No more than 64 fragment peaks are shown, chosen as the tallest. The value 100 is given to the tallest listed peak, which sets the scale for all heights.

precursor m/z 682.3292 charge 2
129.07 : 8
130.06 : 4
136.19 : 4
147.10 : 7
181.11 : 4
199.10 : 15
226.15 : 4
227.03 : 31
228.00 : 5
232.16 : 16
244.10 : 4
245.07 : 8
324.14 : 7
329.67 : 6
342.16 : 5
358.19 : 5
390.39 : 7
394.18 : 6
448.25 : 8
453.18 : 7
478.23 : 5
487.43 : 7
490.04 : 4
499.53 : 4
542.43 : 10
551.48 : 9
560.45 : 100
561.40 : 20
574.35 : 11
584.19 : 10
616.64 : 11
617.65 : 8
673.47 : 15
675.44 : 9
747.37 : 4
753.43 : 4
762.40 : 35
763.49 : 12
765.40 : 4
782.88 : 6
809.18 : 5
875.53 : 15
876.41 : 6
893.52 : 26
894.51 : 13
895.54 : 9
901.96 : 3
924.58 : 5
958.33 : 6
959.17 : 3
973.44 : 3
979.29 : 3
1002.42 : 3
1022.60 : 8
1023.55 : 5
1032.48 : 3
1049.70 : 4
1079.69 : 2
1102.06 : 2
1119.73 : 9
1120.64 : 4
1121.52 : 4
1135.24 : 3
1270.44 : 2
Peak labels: 129.07 [y1-18]; 147.10 [y1]; 227.03 [b2-18]; 245.07 [b2]; 324.14 [b3-18]; 342.16 [b3]; 390.39 [y3]; 453.18 [b4-18]; 551.48 [y10-18^2]; 560.45 [y10^2]; 574.35 [y5]; 584.19 [b5-18]; 673.47 [prec-18^2]; 675.44 [y6]; 762.40 [y7]; 763.49 [y7+i]; 875.53 [y8-18]; 893.52 [y8]; 894.51 [y8+i]; 1022.60 [y9]; 1023.55 [y9+i]; 1119.73 [y10]; 1120.64 [y10+i]
Peptide call: EDPEMSTALSRK [99%]
Modifications: none | Elemental formula: C55H94N16O22S | Calculated mass: 1362.6449 Da | Mass error: -0.8 ppm | Matched intensity: 61% | Cleavages seen: 8 of 11 | Protein match: Protein FAM131B (Fam131b, Q3TY60) | Residues: 300-311 | Species: Mus musculus | Precursor neutral mass: 1362.644 Da

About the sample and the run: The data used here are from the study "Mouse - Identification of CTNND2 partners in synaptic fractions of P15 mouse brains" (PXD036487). Taxon: Mus musculus. Recorded for this sample: strain: Swiss; material: brain synaptic membrane fraction; time: postnatal day 15. Digestion was done with trypsin. The peptide ions were fragmented by HCD; the mass spectrometer was Orbitrap Fusion. Fragment tolerance: 0.5 m/z.